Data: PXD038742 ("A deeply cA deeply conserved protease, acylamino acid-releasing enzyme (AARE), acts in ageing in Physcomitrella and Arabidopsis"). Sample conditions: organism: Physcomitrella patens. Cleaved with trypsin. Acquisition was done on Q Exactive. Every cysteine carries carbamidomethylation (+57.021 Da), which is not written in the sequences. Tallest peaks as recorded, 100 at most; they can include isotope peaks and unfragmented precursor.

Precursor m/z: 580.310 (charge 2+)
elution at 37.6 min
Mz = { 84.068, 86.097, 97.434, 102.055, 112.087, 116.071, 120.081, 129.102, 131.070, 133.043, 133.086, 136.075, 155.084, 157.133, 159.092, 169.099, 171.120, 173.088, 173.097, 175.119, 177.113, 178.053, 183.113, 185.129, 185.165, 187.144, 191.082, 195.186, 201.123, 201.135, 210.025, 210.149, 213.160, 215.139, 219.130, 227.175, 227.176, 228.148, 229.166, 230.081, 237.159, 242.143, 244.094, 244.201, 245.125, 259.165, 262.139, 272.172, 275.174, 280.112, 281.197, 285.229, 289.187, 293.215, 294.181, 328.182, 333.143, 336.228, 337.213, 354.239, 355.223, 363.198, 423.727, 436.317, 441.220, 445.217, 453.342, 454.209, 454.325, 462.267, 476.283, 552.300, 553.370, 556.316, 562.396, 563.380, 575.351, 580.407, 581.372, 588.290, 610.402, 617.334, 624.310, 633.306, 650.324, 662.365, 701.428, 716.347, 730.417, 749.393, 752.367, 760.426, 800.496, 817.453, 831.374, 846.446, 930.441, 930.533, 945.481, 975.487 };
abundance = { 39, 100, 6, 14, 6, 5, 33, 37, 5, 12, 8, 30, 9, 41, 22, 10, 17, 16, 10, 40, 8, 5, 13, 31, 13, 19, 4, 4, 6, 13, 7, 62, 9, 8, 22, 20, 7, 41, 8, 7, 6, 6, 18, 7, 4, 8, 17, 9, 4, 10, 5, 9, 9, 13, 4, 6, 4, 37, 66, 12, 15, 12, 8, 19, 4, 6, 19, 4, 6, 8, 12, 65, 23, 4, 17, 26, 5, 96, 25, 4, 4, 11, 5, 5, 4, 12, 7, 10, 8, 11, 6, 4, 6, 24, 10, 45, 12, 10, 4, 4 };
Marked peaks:
86.097 → immonium L/I
102.055 → immonium E
112.087 → immonium R-NH3
157.133 → a2
159.092 → immonium W
175.119 → y1
185.129 → b2
245.125 → y2-NH3
363.198 → y3
423.727 → y7 2+
476.283 → y4
662.365 → y5
749.393 → y6
846.446 → y7
975.487 → y8
Peptide: ALEPSWITSR (0.99)
PTMs: none; Formula: C52H82N14O16; Monoisotopic mass: 1158.6033 Da; Matched intensity: 23%; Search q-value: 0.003; Specificity: one end was not made by the enzyme; Order not shown by the fragments: A1-L2, T8-S9